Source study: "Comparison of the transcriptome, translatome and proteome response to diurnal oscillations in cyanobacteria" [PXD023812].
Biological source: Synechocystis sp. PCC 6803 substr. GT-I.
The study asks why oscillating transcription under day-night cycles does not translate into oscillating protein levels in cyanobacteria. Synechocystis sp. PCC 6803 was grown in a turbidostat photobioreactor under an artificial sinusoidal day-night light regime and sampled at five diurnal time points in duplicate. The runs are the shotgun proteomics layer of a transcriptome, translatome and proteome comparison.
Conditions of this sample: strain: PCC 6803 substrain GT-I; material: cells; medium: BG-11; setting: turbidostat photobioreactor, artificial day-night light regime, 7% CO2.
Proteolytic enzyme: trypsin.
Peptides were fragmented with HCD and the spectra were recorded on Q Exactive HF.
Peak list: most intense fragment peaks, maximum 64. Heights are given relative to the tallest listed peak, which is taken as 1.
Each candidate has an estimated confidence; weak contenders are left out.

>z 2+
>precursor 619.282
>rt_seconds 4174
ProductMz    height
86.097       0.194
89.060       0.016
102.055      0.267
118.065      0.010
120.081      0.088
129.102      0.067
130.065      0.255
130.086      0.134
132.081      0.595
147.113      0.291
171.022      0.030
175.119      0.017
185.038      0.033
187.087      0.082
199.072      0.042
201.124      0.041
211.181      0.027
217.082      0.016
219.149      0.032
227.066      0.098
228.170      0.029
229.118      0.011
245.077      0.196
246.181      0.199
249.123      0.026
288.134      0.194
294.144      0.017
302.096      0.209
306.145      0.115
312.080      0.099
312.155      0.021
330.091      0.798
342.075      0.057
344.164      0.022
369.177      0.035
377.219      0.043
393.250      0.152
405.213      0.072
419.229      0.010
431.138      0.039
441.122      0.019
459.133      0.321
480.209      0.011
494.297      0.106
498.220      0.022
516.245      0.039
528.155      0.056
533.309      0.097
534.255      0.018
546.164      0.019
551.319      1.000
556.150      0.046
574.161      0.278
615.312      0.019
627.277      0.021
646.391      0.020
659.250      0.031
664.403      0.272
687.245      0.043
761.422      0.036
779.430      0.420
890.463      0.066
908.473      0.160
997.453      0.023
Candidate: C[Pyro-carbamidomethyl]WEDIGTFVK [75%]
Neutral mass: 1236.549 Da
Labelled peaks: {"147.113": "y1 +K", "246.181": "y2 +V", "393.250": "y3 +F", "494.297": "y4 +T", "551.319": "y5 +G", "664.403": "y6 +I", "779.430": "y7 +D", "908.473": "y8 +E", "330.091": "b2 +C[Pyro-carbamidomethyl]W", "459.133": "b3 +E", "574.161": "b4 +D", "687.245": "b5 +I", "129.102": "y1-H2O", "130.086": "y1-NH3", "228.170": "y2-H2O", "533.309": "y5-H2O", "646.391": "y6-H2O", "761.422": "y7-H2O", "890.463": "y8-H2O", "312.080": "b2-H2O", "441.122": "b3-H2O", "556.150": "b4-H2O", "302.096": "a2", "431.138": "a3", "546.164": "a4", "659.250": "a5", "201.124": "int. DI-CO", "217.082": "int. ED-CO", "227.066": "int. ED-H2O", "229.118": "int. DI", "245.077": "int. ED", "249.123": "int. TF", "288.134": "int. GTF-H2O", "306.145": "int. GTF", "405.213": "int. GTFV", "419.229": "int. IGTF", "86.097": "Imm-L/I", "102.055": "Imm-E", "120.081": "Imm-F"}